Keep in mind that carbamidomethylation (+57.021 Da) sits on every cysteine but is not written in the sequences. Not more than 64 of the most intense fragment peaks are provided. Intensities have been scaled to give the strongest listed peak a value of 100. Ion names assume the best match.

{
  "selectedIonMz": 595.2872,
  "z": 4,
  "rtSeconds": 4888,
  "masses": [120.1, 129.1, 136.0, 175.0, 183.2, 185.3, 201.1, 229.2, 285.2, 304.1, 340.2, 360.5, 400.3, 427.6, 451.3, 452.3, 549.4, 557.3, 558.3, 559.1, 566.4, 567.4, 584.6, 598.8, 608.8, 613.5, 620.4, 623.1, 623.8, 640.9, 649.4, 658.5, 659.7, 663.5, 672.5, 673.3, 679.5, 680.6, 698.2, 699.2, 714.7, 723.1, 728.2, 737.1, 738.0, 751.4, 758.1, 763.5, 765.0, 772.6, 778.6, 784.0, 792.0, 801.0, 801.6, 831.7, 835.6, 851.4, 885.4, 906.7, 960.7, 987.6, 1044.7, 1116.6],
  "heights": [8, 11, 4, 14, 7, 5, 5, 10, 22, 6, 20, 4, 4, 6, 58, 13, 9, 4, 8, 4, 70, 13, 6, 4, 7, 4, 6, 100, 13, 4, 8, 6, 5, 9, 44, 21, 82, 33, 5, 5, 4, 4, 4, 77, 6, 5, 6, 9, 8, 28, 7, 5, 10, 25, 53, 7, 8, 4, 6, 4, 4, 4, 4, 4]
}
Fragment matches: y1 +R = 175.0; y2 +E = 304.1; y3 +F = 451.3; y4 +D = 566.4; y5 +L = 679.5; y5 2+ = 340.2; y6 +V = 778.6; y7 +G = 835.6; y8 +A = 906.7; b2 +FH = 285.2; b3 +D = 400.3; b7 = 885.4; b10 2+ +TEE = 623.1; b11 2+ +V = 672.5; b12 2+ +E = 737.1; b13 2+ +A = 772.6; b14 2+ +G = 801.0; b11-H2O 2+ = 663.5; b13-H2O 2+ = 763.5; b14-H2O 2+ = 792.0; b9-H2O 2+ or y4-NH3 = 549.4; y11-NH3 2+ or y11-H2O 2+ = 623.8; y3 isotope = 452.3; y4 isotope = 567.4; y5 isotope = 680.6
Possible sequences:
1. FHDTDRLTEEVEAGVLDFER [0.99]
Modified residues: none
Molecular formula: C103H156N28O37
Error: +0.5 ppm
Matched intensity: 71%
Order not shown by the fragments: F1-H2, T4-L7, T8-E10

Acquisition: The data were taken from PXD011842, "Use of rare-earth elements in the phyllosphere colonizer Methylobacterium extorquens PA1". Organism: Methylorubrum extorquens PA1. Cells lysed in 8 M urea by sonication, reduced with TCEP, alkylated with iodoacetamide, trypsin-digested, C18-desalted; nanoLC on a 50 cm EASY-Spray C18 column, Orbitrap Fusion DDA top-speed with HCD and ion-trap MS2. Sample details: strain: PA1; material: bacterial cells. Peptides were generated by digestion with trypsin. Acquisition details: instrument Orbitrap Fusion, fragmentation HCD. Fragments were measured at unit resolution, so match them within 0.5 m/z.